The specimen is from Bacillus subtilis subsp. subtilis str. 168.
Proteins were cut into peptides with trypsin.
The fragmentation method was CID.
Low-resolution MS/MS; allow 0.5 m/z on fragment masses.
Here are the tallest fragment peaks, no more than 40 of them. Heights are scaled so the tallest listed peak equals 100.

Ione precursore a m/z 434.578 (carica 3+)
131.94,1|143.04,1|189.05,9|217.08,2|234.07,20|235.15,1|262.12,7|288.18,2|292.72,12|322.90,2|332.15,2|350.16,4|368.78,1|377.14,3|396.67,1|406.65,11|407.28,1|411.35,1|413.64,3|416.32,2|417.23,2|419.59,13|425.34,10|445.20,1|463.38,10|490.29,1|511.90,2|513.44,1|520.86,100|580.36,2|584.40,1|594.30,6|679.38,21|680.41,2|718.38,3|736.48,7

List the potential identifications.
[+57.0215]-GFDLLDAPIKR 85%

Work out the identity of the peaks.
292.72 -> y(5)^2 | 350.16 -> y(6)^2 | 406.65 -> y(7)^2 | 463.38 -> y(8)^2 | 520.86 -> y(9)^2 | 594.30 -> y(10)^2 | 262.12 -> b(2) | 377.14 -> b(3) | 189.05 -> b(3)^2 | 718.38 -> b(6) | 234.07 -> a(2) or y(6)^3

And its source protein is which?
Acetoin:2,6-dichlorophenolindophenol oxidoreductase subunit beta (acoB, O34591), residues 293 to 303.

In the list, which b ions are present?
b2, b3 and b6.